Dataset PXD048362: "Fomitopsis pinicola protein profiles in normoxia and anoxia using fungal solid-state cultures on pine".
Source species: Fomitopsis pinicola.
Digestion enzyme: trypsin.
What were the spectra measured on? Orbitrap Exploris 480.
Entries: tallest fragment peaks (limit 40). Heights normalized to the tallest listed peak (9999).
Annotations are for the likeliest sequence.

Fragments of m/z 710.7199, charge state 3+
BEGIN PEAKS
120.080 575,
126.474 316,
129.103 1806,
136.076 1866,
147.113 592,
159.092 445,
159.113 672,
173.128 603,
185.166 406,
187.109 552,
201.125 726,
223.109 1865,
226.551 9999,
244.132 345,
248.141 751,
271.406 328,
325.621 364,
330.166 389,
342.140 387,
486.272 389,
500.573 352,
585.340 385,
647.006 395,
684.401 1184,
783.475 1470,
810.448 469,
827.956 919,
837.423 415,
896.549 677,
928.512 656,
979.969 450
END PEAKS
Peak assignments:
120.080	immonium F
248.141	a2
330.166	y3
486.272	y4
585.340	y5
684.401	y6
783.475	y7
827.956	y15^2
896.549	y8
Call: QFTVDELSADKLVVVRPVD (probable)
Chemical formula: C95H156N24O31
Monoisotopic mass: 2129.1368 Da
Precursor error: +0.5 ppm
Intensity explained: 22%
Backbone bonds with an ion: 7 of 18
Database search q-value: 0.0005
Source protein: Transcription elongation factor SPT5 (FOMPIDRAFT_1035595, S8EE70)
Position in protein: 1073-1091
Order not shown by the fragments: Q1-V4, D5-K11, P17-D19